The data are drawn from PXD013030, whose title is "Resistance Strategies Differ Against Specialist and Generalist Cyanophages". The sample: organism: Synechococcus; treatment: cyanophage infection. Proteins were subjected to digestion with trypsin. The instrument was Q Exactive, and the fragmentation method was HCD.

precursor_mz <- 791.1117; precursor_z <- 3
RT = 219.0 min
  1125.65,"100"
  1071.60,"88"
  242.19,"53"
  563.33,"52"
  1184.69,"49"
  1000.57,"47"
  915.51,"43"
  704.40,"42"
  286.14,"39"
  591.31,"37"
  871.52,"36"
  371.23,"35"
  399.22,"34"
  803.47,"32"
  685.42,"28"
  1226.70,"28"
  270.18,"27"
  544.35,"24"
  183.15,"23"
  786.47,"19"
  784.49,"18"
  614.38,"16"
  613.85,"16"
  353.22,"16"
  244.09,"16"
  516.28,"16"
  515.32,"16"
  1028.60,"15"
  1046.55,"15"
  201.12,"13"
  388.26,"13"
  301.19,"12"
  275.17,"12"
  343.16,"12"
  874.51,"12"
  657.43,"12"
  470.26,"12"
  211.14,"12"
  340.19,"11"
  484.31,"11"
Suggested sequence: [+57.0215]-LVTYGIVAGDVTPIEEIGVIGAK, probability 75% or other, probability 25%
Observed mass: 2370.313 Da
Fragment assignments: 1125.65 is y11; 242.19 is a2; 563.33 is y11^2; 915.51 is y9; 704.40 is b6; 591.31 is b5; 371.23 is b3; 399.22 is internal EIGV; 803.47 is b7; 1226.70 is y12; 270.18 is b2; 544.35 is y6; 183.15 is internal PI-CO; 786.47 is y8; 613.85 is y12^2; 353.22 is b3-H2O; 244.09 is internal AGD; 516.28 is b4-H2O; 1028.60 is y10; 1046.55 is b10; 201.12 is y2-NH3; 388.26 is y4; 275.17 is y3; 343.16 is internal VAGD; 874.51 is b8; 657.43 is y7; 211.14 is internal PI; 340.19 is internal PIE